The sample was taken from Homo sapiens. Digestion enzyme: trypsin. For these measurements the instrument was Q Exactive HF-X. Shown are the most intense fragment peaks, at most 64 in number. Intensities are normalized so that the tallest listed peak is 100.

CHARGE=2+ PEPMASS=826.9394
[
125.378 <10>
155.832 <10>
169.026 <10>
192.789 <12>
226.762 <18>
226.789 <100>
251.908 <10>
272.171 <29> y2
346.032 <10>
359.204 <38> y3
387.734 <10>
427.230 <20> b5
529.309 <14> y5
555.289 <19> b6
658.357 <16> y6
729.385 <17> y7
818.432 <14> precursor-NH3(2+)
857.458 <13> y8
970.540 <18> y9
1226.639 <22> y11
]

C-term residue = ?
Arginine, R.

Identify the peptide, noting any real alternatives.
GQAAVQQLQAEGLSPR
Match confidence: 99%

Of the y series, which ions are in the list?
y2, y3, y5, y6, y7, y8, y9 and y11.